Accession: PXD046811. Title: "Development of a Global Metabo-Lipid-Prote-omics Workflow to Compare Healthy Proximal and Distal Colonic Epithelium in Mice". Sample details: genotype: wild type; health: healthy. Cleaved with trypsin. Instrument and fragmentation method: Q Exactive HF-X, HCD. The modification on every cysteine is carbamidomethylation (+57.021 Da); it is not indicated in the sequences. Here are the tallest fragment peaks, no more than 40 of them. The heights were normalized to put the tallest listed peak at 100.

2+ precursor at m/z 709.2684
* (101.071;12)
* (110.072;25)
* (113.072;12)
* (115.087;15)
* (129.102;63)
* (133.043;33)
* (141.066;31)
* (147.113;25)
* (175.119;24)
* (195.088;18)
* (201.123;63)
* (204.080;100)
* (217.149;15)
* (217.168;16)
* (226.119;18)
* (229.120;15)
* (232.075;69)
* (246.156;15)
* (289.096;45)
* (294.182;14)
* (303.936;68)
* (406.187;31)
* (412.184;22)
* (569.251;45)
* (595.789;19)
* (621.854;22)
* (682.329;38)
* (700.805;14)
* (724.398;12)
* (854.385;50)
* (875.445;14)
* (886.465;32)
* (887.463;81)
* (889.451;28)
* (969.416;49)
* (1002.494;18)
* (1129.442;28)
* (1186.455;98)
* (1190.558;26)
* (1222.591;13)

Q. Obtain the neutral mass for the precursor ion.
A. 1416.522 Da = 2 × (m/z − 1.00728).

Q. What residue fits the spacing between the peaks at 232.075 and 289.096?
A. Peak-to-peak difference 57.021; matches glycine (G), residue mass 57.021.

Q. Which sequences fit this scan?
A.
#1 CAGCDGDLYCAR: high, 99%

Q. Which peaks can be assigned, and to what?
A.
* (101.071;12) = unassigned
* (110.072;25) = unassigned
* (113.072;12) = unassigned
* (115.087;15) = unassigned
* (129.102;63) = unassigned
* (133.043;33) = a1
* (141.066;31) = unassigned
* (147.113;25) = unassigned
* (175.119;24) = y1
* (195.088;18) = unassigned
* (201.123;63) = int(DL-CO)
* (204.080;100) = a2
* (217.149;15) = unassigned
* (217.168;16) = unassigned
* (226.119;18) = unassigned
* (229.120;15) = int(DL)
* (232.075;69) = b2
* (246.156;15) = y2
* (289.096;45) = b3
* (294.182;14) = unassigned
* (303.936;68) = unassigned
* (406.187;31) = y3
* (412.184;22) = unassigned
* (569.251;45) = y4
* (595.789;19) = unassigned
* (621.854;22) = unassigned
* (682.329;38) = y5
* (700.805;14) = unassigned
* (724.398;12) = unassigned
* (854.385;50) = y7
* (875.445;14) = unassigned
* (886.465;32) = unassigned
* (887.463;81) = unassigned
* (889.451;28) = unassigned
* (969.416;49) = y8
* (1002.494;18) = unassigned
* (1129.442;28) = y9
* (1186.455;98) = y10
* (1190.558;26) = unassigned
* (1222.591;13) = unassigned

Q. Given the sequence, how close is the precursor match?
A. Calculated m/z: 709.2683; error: +0.1 ppm.

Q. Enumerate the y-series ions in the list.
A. y1, y2, y3, y4, y5, y7, y8, y9 and y10.

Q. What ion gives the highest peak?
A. m/z 204.080 is due to a2, that is, the first 2 residues (CA), charge 1+, minus CO.

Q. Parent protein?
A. Abscission/NoCut checkpoint regulator (Zfyve19, Q9DAZ9), residues 350 to 361.